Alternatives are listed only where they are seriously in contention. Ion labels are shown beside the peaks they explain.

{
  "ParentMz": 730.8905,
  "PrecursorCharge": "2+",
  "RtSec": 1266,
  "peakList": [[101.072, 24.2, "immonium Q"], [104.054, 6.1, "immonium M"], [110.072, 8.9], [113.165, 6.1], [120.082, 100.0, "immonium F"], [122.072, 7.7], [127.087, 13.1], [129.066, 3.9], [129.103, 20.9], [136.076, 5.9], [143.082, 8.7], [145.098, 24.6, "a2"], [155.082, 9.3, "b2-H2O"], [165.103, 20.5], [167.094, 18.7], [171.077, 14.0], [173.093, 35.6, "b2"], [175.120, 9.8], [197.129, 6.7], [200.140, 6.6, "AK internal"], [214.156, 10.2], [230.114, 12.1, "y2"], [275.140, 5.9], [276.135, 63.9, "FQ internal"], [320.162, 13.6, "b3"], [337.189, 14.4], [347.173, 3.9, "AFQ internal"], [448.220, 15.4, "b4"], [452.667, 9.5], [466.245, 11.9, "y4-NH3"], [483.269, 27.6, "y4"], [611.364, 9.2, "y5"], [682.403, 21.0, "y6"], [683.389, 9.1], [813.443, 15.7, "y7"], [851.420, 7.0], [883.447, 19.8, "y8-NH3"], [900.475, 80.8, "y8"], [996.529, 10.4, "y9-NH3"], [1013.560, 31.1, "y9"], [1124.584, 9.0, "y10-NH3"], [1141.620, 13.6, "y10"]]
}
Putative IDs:
- TAFQISMAKPRPN - 99%
Formula: C64H105N19O18S
Precursor mass error: +4.0 ppm
Explained intensity: 74%
From protein: Cartilage intermediate layer protein 1 (CILP, O75339)
Residues: 872-884
Residues the ladder does not order: T1-A2, P10-R11, P12-N13

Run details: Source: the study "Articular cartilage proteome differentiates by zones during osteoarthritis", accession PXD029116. Taxonomy: Homo sapiens. Recorded for this sample: material: articular cartilage; extract: deep zone. Digestion: trypsin. Measured on Q Exactive.